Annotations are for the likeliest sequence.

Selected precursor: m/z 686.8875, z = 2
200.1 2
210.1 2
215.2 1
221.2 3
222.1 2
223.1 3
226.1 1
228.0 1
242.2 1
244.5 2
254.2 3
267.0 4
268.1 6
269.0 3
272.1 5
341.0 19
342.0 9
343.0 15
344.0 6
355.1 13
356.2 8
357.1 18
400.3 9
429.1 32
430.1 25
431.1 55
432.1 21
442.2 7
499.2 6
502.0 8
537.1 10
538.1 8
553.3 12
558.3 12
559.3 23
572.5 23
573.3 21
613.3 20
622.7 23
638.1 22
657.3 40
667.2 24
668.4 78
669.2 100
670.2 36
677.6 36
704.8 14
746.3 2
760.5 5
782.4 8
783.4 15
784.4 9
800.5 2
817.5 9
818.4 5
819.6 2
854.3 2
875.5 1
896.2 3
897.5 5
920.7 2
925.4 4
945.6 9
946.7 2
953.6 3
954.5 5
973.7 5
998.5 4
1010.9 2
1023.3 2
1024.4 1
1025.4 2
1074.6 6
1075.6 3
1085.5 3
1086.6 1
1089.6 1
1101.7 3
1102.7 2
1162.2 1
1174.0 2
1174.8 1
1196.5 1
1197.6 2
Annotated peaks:
ion	m/z
y2 +PR	272.1
y3 +K	400.3
y4 +V	499.2
y7 +GFN	817.5
y8 +Q	945.6
y9 +E	1074.6
y11++ +AV	622.7
b9	973.7
b10 +K	1101.7
y2-H2O	254.2
y7-NH3	800.5
y5 or b6	613.3
parent-H2O++	677.6
y7 13C	818.4
y8 13C	946.7
y9 13C	1075.6
b10 13C	1102.7
Putative peptide: KAVEQGFNVKPR
Posterior probability: 0.90
Other candidates: n/a
Mods: none | Elemental formula: C61H101N19O17 | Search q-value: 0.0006 | Protein match: V-type proton ATPase subunit B (VMA2, P16140) | Location: 14-25 | Order not shown by the fragments: A2-V3, G6-N8, P11-R12

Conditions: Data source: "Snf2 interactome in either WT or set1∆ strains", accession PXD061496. Species of origin: Saccharomyces cerevisiae. Sample conditions: material: Snf2-GFP affinity purification; extract: GFP nanobody pull-down, in-gel trypsin digest. enzyme=trypsin. The data come from Orbitrap Fusion. The fragment scans are low resolution (about ±0.5 m/z).